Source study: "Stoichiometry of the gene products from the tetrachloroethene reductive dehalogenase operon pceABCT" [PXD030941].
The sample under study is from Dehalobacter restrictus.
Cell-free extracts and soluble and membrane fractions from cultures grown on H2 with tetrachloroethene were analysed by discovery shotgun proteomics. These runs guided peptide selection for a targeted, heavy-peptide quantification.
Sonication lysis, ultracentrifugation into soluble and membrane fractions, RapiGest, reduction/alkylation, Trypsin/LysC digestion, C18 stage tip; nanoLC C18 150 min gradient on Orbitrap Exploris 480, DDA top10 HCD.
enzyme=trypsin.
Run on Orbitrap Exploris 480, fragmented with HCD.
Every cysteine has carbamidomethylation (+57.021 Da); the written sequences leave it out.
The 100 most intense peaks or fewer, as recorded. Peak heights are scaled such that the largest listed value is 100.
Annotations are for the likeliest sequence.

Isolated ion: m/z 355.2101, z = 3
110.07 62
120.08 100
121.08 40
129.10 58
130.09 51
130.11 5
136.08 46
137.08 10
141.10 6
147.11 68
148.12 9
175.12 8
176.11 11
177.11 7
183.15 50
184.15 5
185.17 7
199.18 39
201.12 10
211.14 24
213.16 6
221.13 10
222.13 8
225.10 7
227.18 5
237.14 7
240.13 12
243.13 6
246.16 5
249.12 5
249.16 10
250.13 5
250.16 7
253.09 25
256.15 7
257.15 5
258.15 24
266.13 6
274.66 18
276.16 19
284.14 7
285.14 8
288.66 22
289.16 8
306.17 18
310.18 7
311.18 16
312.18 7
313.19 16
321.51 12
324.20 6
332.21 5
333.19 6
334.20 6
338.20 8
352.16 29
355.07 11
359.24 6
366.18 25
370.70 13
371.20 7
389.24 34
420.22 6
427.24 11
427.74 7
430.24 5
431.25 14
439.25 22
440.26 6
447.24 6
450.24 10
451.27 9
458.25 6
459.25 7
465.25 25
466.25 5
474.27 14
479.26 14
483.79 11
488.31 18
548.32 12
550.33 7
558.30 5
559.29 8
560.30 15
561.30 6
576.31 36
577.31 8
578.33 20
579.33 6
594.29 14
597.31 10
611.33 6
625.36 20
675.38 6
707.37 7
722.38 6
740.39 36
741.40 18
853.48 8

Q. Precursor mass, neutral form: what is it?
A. That works out to 1062.608 Da: (m/z − 1.00728) × 3.

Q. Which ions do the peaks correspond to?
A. y1+ +K at 147.11; y2+ +E at 276.16; y3+ +L at 389.24; y4+ +V at 488.31; y5+ +H at 625.36; y5++ at 313.19; y6+ +D at 740.39; y6++ at 370.70; y7+ +I at 853.48; y7++ at 427.24; y8++ +L at 483.79; b2+ +PL at 211.14; b4+ +ID at 439.25; b5+ +H at 576.31; b5++ at 288.66; b6+ +V at 675.38; b6++ at 338.20; y1-H2O+ at 129.10; y1-NH3+ at 130.09; y2-H2O+ at 258.15; y6-H2O+ at 722.38; b5-H2O+ at 558.30; a2+ at 183.15; a5+ at 548.32; int VL-CO at 185.17; int LI-CO at 199.18; int VL at 213.16; int DH-CO at 225.10; int LI at 227.18; int HV at 237.14; int LE at 243.13; int DH at 253.09; int DHV at 352.16; int IDH at 366.18; int IDHV at 465.25; int LIDH at 479.26; Imm-H at 110.07; y1-H2O+ isotope at 130.11; y1+ isotope at 148.12; a2+ isotope at 184.15; b5++ isotope at 289.16; y6++ isotope at 371.20; y7++ isotope at 427.74; b4+ isotope at 440.26; int IDHV isotope at 466.25; b5+ isotope at 577.31; y6+ isotope at 741.40

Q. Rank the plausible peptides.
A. PLIDHVLEK (confident, 99%)

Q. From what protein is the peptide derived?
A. Bifunctional protein GlmU (glmU, A0A857DGH1), residues 32 to 40.

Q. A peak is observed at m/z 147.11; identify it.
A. The ion y1+ gives the peak at m/z 147.11; it corresponds to the last residue (K), charge 1+.

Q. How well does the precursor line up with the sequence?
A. Taking 355.2097 as the calculated m/z, the error equals +1.1 ppm.

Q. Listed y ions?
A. y1, y2, y3, y4, y5, y6, y7 and y8.